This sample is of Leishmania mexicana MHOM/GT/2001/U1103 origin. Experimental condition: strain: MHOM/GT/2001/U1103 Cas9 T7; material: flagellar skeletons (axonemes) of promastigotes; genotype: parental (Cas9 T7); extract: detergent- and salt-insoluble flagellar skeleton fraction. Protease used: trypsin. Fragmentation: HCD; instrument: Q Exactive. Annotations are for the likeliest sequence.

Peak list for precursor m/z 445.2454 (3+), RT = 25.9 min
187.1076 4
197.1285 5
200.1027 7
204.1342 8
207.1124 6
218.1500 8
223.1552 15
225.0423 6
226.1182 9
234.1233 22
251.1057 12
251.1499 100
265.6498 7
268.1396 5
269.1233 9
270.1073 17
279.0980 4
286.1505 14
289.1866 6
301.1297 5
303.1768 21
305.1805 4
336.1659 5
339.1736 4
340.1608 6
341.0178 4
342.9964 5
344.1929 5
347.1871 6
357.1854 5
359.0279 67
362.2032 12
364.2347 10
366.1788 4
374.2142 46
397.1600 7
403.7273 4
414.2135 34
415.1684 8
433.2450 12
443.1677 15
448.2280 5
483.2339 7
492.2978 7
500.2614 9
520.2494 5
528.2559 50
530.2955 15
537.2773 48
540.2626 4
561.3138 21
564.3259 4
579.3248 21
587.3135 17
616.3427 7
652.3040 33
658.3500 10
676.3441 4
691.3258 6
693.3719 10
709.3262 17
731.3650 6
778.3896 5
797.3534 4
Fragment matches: y2-NH3 (187.1076); y2 (204.1342); a2 (223.1552); PAG internal (226.1182); b2 (251.1499); y6^2+ (265.6498); y3 (305.1805); y4-H2O (344.1929); y4 (362.2032); b3 (364.2347); b8^2+ (374.2142); y5 (433.2450); b5 (492.2978); y6 (530.2955); b6-H2O (561.3138); b6 (579.3248); y7 (587.3135); y8 (658.3500)
Shortlist:
1) LHLGASPAGPAGTGK	0.99
Modifications: none | Calculated mass: 1332.7150 Da | Precursor mass error: -0.5 ppm | Share of listed intensity explained: 37% | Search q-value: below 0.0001 | Species: Leishmania mexicana | Precursor neutral mass: 1332.714 Da
Looks chimeric with: LHYNPGDYAQR [z=3] - y2 (303.1768); b3 (414.2135); b4 (528.2559); y4 (537.2773); y5 (652.3040); y6 (709.3262); b7 (797.3534)